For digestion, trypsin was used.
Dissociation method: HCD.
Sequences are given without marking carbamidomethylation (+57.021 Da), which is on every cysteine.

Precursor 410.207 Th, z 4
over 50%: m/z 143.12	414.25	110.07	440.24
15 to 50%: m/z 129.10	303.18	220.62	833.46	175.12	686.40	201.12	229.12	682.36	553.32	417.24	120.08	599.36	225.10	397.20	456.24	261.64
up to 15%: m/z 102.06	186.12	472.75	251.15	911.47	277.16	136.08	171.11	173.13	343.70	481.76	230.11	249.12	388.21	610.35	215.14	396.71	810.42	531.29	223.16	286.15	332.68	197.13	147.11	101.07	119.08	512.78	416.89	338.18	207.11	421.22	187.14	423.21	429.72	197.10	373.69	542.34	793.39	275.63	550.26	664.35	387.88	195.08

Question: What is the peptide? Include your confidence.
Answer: M[Oxidation]EISHLTQELHQR
Confidence: 99%

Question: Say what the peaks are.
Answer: Imm-Q (101.07), Imm-E (102.06), Imm-H (110.07), y(1) (175.12), y(3)++ (220.62), y(4)++ (277.16), y(2)-NH3 (286.15), y(2) (303.18), y(5)-H2O++ (332.68), internal ISH (338.18), y(9)+++ (387.88), y(6)-H2O++ (396.71), y(6)-NH3++ (397.20), y(10)+++ (416.89), y(3)-NH3 (423.21), y(3) (440.24), y(7)++ (456.24), y(8)++ (512.78), b(5)-CH4SO (550.26), y(4) (553.32), y(5)-H2O (664.35), y(5) (682.36), y(6)-NH3 (793.39), y(6) (810.42), y(7) (911.47)